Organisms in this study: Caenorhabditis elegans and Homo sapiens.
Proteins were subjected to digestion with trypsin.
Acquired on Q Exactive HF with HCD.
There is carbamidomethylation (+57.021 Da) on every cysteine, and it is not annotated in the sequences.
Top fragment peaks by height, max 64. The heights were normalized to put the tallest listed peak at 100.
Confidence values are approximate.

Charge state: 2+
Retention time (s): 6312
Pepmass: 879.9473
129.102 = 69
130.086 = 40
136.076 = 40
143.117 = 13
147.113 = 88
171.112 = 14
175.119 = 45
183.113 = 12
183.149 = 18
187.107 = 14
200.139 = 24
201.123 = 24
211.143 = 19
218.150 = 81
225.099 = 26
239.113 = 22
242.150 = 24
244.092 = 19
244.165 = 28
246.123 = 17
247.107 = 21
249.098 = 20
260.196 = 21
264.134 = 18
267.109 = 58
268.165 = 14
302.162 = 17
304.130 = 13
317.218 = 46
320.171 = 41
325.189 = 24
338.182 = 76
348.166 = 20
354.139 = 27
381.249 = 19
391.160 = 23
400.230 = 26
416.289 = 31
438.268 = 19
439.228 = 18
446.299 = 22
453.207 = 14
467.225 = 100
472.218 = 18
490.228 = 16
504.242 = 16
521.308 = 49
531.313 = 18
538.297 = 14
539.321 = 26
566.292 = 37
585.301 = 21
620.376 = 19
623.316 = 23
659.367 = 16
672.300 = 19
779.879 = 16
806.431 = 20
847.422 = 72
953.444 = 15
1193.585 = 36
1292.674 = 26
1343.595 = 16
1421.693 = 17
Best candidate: LSHEVGW[Oxidation]QFQDVVAK (75%)
Peak labels:
* 129.10 = y1-H2O
* 130.09 = y1-NH3
* 143.12 = internal VA-CO
* 147.11 = y1
* 171.11 = internal VA
* 183.11 = b2-H2O
* 200.14 = y2-H2O
* 201.12 = b2
* 218.15 = y2
* 225.10 = internal SH
* 239.11 = internal HE-CO
* 244.09 = internal QD
* 249.10 = internal HE-H2O
* 267.11 = internal HE
* 317.22 = y3
* 320.17 = b3-H2O
* 338.18 = b3
* 354.14 = internal SHE
* 391.16 = internal FQD
* 416.29 = y4
* 439.23 = a4
* 453.21 = internal SHEV
* 467.23 = b4
* 490.23 = internal FQDV
* 531.31 = y5
* 538.30 = a5
* 566.29 = b5
* 623.32 = b6
* 659.37 = y6
* 672.30 = b11 2+
* 779.88 = y13 2+
* 806.43 = y7
* 953.44 = b8
* 1193.59 = y10
* 1292.67 = y11
* 1343.60 = b11
* 1421.69 = y12